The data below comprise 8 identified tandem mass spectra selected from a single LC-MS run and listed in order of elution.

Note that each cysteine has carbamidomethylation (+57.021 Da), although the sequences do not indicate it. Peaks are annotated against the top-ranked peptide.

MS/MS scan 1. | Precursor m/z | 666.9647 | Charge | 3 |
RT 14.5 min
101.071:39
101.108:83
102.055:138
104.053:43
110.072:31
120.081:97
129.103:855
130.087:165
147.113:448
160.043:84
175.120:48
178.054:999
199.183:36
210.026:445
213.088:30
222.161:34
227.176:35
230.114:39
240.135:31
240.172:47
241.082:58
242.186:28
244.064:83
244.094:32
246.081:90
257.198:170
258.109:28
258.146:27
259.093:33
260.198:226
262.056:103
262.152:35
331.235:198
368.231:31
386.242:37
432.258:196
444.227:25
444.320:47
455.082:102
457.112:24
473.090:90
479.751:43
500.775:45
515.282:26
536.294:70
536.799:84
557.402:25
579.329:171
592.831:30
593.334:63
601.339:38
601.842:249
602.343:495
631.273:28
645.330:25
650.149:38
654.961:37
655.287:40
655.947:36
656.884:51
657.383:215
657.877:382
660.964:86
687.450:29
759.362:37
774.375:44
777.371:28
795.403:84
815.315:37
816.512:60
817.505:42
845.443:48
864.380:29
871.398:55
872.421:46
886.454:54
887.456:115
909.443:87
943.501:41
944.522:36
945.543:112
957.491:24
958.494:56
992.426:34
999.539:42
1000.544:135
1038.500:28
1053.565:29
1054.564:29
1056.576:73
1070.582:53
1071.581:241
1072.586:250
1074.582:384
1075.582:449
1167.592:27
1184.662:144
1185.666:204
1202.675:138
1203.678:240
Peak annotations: y1 175.12, y2 262.15, y4 432.26, y5 579.33, y7 795.40, y8 909.44, y9 1038.50, y13²⁺ 777.37, y15²⁺ 871.40, b2 258.11, b2-NH3 241.08, a1 101.07, a2 230.11, precursor-H2O³⁺ 660.96, immonium K 101.11, immonium E 102.06, immonium M 104.05, immonium F 120.08
Top candidate: QEMGKEEEENESFGLSR - 0.90
Monoisotopic mass: 1997.8636 Da
Mass error: +4.3 ppm
Intensity explained: 12%
Organism: Mus musculus

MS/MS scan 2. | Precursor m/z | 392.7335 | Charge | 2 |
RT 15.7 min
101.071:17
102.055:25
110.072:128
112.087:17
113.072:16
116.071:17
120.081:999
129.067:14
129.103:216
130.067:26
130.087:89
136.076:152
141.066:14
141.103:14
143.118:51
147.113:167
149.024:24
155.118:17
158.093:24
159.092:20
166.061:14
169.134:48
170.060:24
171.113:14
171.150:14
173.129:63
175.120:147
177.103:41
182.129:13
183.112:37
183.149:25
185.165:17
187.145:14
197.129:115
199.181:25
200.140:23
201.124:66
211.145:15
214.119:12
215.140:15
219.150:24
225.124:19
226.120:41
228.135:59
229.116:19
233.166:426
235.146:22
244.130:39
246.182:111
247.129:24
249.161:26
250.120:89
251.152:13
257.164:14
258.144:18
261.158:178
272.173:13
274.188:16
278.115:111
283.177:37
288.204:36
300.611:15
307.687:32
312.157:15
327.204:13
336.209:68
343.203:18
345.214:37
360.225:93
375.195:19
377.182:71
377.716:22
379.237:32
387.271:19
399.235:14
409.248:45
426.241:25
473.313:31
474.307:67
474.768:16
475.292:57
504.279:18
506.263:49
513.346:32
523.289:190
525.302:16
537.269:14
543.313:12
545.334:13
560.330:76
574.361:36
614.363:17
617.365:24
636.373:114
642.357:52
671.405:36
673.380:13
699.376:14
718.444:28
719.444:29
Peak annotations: y1 147.11, y2 246.18, y4 473.31, b2 225.12, b3 312.16, y1-H2O 129.10, y1-NH3 130.09, y5-NH3 543.31, a2 197.13, immonium Q 101.07
Top candidate: (-17.03)-QLSVQVK - 0.90
Monoisotopic mass: 783.4491 Da
Mass error: +4.3 ppm
Intensity explained: 14%
Organism: Mus musculus

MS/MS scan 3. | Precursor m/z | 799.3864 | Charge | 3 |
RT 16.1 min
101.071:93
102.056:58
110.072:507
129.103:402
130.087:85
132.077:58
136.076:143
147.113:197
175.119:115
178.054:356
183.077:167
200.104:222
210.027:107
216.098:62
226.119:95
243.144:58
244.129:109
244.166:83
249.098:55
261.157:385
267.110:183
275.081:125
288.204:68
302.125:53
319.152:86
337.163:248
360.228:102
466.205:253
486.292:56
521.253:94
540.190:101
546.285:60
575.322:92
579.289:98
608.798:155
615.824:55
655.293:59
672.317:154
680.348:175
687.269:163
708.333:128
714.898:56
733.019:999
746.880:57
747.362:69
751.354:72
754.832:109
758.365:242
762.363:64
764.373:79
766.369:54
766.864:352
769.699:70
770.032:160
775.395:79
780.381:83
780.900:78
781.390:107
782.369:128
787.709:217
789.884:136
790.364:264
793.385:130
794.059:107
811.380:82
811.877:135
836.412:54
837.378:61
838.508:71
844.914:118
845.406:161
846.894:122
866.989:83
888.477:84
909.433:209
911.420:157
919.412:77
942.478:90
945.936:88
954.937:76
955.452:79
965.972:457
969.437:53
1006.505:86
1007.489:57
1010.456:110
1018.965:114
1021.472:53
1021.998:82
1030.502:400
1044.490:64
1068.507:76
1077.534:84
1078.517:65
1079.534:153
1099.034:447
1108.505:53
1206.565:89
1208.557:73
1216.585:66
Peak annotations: y1 147.11, y2 261.16, y3 360.23, y5 575.32, y7 775.40, y8 888.48, y11²⁺ 615.82, y12²⁺ 680.35, y14²⁺ 780.38, y15²⁺ 844.91, y16²⁺ 909.43, y17²⁺ 965.97, y18²⁺ 1030.50, y19²⁺ 1099.03, y19³⁺ 733.02, b2 200.10, b3 337.16, b4 466.21, b5 579.29, b6 708.33, b7 837.38, b13²⁺ 754.83, b14²⁺ 811.38, b15²⁺ 846.89, b16²⁺ 911.42, b17²⁺ 954.94, b18²⁺ 1018.97, b19²⁺ 1068.51, y1-H2O 129.10, y1-NH3 130.09, y2-H2O 243.14, y2-NH3 244.13, y7-NH3 758.37, y18-NH3²⁺ 1022.00, b2-NH3 183.08, b3-H2O 319.15, b17-H2O²⁺ 945.94, b18-NH3²⁺ 1010.46, precursor-H2O³⁺ 793.39, int SQ 216.10, int HE-H2O 249.10, int HE 267.11, immonium Q 101.07, immonium E 102.06, immonium H 110.07, b14²⁺ M+1 811.88
Top candidate: AQHELEEAEERADIAESQVNK - 0.99
Monoisotopic mass: 2395.1252 Da
Mass error: +5.1 ppm
Intensity explained: 60%
Organism: Mus musculus

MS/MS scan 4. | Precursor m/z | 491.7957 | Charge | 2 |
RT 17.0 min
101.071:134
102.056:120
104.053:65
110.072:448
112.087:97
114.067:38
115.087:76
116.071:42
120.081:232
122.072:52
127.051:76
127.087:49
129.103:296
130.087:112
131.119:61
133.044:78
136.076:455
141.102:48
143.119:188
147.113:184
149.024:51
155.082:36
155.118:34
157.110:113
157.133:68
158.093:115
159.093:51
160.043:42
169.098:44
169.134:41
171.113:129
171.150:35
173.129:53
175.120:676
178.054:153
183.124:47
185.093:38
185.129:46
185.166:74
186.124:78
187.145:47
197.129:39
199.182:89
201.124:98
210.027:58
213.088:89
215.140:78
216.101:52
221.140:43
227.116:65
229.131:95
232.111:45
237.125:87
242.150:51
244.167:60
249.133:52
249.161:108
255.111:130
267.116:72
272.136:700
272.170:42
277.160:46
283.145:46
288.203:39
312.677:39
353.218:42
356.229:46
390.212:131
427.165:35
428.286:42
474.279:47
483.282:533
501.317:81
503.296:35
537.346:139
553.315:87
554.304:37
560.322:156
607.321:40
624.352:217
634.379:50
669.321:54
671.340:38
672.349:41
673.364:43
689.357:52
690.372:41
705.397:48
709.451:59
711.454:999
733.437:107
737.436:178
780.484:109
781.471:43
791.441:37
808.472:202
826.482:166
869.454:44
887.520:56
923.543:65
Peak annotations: y1 175.12, y5 501.32, y7 711.45, y7²⁺ 356.23, y8 826.48, b2 272.14, b5 553.32, b5²⁺ 277.16, b6 624.35, b6²⁺ 312.68, b7 737.44, b8 808.47, y1-H2O 157.11, y1-NH3 158.09, y2-NH3 229.13, b2-NH3 255.11, b6-NH3 607.32, b8-NH3 791.44, precursor-NH3²⁺ 483.28, int PLAA 353.22, int PLAALA 537.35, immonium R-NH3 112.09
Top candidate: RDPLAALAR - 0.99
Monoisotopic mass: 981.5720 Da
Mass error: +5.0 ppm
Intensity explained: 43%
Organism: Mus musculus

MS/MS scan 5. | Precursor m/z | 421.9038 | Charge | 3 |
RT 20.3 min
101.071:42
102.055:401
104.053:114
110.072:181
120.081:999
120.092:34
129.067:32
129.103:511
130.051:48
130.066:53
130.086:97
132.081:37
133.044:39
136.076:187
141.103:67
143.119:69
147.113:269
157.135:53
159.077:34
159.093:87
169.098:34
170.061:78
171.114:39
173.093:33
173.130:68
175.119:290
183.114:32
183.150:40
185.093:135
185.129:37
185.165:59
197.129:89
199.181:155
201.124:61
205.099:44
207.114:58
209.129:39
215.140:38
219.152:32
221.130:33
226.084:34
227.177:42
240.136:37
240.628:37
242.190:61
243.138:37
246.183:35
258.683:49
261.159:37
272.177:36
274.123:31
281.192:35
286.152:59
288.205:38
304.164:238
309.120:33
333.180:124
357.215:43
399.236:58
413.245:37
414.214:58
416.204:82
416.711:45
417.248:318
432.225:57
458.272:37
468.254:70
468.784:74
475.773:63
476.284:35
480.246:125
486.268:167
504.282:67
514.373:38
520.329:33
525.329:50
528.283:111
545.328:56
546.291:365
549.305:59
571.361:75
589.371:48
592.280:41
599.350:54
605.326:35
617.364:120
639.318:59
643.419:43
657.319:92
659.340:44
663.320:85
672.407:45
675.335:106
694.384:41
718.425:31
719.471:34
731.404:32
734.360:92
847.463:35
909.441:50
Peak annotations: y1 175.12, y2 304.16, y3 417.25, y3²⁺ 209.13, y4 546.29, y5 675.34, y7 909.44, b2 242.19, b5 589.37, b6 718.43, b7 847.46, y2-H2O 286.15, y3-H2O 399.24, y4-H2O 528.28, y5-H2O 657.32, b5-H2O 571.36, immonium E 102.06, immonium F 120.08
Top candidate: LKLSFEEIER - 0.99
Monoisotopic mass: 1262.6871 Da
Mass error: +2.0 ppm
Intensity explained: 38%
Organism: Mus musculus

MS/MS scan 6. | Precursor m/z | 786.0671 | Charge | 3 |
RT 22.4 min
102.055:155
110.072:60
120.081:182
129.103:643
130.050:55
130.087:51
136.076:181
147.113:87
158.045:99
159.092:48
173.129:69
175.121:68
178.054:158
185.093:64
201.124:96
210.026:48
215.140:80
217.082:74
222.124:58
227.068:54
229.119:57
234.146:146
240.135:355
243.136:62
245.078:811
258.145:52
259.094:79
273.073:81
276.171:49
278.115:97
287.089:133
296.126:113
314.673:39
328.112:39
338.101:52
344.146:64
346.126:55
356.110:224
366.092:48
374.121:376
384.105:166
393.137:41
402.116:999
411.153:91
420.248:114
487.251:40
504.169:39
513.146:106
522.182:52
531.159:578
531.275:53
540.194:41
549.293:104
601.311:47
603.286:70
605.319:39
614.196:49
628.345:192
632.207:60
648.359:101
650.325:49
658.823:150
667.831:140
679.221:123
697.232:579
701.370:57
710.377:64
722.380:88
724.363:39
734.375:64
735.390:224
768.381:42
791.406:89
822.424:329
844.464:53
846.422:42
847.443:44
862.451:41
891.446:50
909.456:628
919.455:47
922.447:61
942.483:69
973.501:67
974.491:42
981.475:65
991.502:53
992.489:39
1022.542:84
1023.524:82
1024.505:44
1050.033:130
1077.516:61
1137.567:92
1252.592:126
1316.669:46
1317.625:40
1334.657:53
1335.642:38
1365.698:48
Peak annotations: y1 147.11, y2 234.15, y4 420.25, y5 549.29, y6 648.36, y7 735.39, y8 822.42, y9 909.46, y10 1022.54, y11 1137.57, y12 1252.59, y13 1365.70, y19²⁺ 1050.03, b2 258.15, b8 991.50, b11 1334.66, b11²⁺ 667.83, b12²⁺ 724.36, y1-H2O 129.10, y1-NH3 130.09, y5-H2O 531.28, y9-H2O 891.45, b2-H2O 240.14, b5-H2O 603.29, b7-H2O 844.46, b8-H2O 973.50, b8-NH3 974.49, b8-H2O²⁺ 487.25, b10-H2O²⁺ 601.31, b11-NH3 1317.63, b11-H2O²⁺ 658.82, a1 102.06, int IDD 344.15, immonium F 120.08
Top candidate: EKSEFKLEIDDLSSSVESVSK - 0.99
Monoisotopic mass: 2355.1693 Da
Mass error: +4.3 ppm
Intensity explained: 37%
Organism: Mus musculus

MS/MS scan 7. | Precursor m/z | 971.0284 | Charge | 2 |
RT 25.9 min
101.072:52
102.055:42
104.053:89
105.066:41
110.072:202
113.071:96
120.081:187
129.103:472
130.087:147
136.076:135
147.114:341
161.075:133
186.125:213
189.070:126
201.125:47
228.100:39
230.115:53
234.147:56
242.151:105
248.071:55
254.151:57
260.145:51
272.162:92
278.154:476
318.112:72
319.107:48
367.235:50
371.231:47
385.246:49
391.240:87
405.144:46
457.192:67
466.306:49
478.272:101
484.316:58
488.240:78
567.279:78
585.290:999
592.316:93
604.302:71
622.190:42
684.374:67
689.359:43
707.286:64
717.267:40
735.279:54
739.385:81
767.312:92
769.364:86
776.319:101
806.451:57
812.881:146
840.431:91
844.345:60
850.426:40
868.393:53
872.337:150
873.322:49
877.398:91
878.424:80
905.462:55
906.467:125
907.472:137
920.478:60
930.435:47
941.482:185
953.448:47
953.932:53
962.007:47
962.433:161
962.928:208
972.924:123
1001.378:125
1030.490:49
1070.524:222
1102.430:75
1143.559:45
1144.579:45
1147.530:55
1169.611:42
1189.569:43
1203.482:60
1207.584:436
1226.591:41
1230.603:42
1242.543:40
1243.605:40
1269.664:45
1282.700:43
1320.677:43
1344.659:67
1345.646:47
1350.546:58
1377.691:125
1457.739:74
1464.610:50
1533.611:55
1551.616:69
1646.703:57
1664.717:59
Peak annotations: y1 147.11, y4 488.24, y5 585.29, y9 1030.49, y11 1230.60, y12 1344.66, y13 1457.74, b3 272.16, b4 385.25, b5 484.32, y1-H2O 129.10, y1-NH3 130.09, y5-H2O 567.28, b3-H2O 254.15, b4-H2O 367.24, b5-H2O 466.31, int GTLV 371.23, immonium E 102.06
Top candidate: LGTLVLNSLCSVVPPDEK - 0.99
Monoisotopic mass: 1940.0289 Da
Mass error: +6.9 ppm
Intensity explained: 27%
Organism: Mus musculus

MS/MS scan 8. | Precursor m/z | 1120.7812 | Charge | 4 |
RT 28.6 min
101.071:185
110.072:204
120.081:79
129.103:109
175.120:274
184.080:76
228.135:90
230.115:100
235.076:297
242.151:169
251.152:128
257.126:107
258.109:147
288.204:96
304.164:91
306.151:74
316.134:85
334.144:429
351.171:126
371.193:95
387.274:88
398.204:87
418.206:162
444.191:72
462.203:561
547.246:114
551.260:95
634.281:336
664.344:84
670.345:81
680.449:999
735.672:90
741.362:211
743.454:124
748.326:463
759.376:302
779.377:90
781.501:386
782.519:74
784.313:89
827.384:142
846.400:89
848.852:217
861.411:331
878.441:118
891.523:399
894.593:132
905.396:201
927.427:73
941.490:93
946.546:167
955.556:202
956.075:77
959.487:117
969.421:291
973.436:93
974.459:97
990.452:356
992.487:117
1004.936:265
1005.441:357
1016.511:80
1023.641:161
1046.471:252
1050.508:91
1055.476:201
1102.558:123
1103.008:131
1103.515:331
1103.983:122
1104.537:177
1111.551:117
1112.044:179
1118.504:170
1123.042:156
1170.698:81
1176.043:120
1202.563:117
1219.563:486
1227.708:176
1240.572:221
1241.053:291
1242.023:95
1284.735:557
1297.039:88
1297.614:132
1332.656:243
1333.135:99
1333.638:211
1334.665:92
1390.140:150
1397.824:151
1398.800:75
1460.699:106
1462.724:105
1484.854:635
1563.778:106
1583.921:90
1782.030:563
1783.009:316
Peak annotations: y1 175.12, y2 304.16, y3 418.21, y4 547.25, y5 634.28, y6 748.33, y7 861.41, y8 990.45, y9 1118.50, y10 1219.56, y11 1332.66, y12 1460.70, b2 251.15, b14²⁺ 848.85, b15²⁺ 905.40, b16²⁺ 969.42, b17²⁺ 1004.94, b18²⁺ 1055.48, b20²⁺ 1176.04, b21²⁺ 1240.57, b21³⁺ 827.38, b24²⁺ 1390.14, y8-NH3 973.44, y17-NH3²⁺ 992.49, b18-H2O²⁺ 1046.47, b19-H2O²⁺ 1103.01, b19-NH3²⁺ 1103.52, int ELQ 371.19, immonium Q 101.07, immonium H 110.07, b17²⁺ M+1 1005.44
Top candidate: IHQM(+15.99)EENQHSTSEELQATLQELADLQQITQELNSENER - 0.99
Monoisotopic mass: 4479.0732 Da
Mass error: +5.0 ppm
Intensity explained: 36%
Organism: Mus musculus

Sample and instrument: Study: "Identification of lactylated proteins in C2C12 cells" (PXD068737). The sample originates from Mus musculus. Proteolytic enzyme: trypsin. The mass spectrometer used was Orbitrap Exploris 480, with HCD as the fragmentation method.